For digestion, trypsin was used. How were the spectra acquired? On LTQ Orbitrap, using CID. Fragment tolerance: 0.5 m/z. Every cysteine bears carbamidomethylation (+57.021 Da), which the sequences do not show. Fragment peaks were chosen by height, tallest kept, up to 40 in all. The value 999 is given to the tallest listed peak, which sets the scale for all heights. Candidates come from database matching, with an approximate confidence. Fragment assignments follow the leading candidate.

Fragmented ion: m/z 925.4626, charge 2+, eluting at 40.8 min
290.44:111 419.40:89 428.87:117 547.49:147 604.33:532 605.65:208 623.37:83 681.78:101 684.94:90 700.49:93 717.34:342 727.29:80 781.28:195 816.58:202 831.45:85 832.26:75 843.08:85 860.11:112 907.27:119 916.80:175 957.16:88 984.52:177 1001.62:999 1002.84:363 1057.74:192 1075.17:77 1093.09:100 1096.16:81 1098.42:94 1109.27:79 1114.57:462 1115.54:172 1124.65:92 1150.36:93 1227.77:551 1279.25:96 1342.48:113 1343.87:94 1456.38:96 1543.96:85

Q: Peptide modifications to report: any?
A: No, nothing to report.

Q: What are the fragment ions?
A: [(290.44, "y2 or b3"), (419.40, "y3"), (547.49, "y4"), (604.33, "y5"), (605.65, "y11-H2O++"), (623.37, "b6"), (700.49, "y6-NH3"), (717.34, "y6"), (781.28, "y14++ or b15++"), (816.58, "y7"), (831.45, "b8-H2O"), (860.11, "y16++"), (916.80, "parent-H2O++"), (984.52, "y9-NH3"), (1001.62, "y9"), (1114.57, "y10"), (1227.77, "y11"), (1543.96, "b15-NH3 or y14-NH3")]

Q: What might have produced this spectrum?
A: MSASMDLIGQVLGKEDR
Probability: 0.99

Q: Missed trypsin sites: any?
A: Yes; the enzyme missed 1, after K14.

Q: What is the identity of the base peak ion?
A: It is y9 at m/z 1001.62: the last 9 residues (GQVLGKEDR), charge 1+.

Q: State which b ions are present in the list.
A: b6.

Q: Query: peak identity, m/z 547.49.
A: m/z 547.49 is y4: the last 4 residues (KEDR), charge 1+.